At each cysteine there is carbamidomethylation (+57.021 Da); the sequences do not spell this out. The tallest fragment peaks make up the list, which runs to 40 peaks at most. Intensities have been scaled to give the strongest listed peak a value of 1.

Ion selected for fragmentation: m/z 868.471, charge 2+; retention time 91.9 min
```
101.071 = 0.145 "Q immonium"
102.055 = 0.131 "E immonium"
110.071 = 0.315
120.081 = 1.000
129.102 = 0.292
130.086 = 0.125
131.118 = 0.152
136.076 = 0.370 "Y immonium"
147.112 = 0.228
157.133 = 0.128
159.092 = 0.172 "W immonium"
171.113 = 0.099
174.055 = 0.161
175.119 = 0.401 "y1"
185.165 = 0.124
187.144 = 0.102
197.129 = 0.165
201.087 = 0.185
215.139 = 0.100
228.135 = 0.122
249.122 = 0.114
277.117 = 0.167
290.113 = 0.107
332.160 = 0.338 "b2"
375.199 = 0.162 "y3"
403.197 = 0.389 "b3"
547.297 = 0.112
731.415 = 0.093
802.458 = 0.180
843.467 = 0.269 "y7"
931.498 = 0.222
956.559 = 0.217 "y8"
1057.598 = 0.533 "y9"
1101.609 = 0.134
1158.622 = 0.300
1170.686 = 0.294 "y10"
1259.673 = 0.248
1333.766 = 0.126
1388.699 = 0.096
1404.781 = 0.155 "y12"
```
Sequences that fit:
* LW[Dioxidation]AYLTINQLLAER (prob. 90%)
Formula: C80H126N20O23; Theoretical neutral mass: 1734.9305 Da; Explained intensity: 41%; Protein: Inter-alpha-trypsin inhibitor heavy chain H2 (ITIH2, P19823)

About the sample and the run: This sample is of Homo sapiens origin. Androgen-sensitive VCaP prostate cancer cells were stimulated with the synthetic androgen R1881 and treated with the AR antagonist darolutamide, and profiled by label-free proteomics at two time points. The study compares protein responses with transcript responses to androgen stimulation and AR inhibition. Sample details: strain: VCaP; material: prostate cancer cell line. Peptides were produced with trypsin as the protease. Measured on Q Exactive Plus (HCD).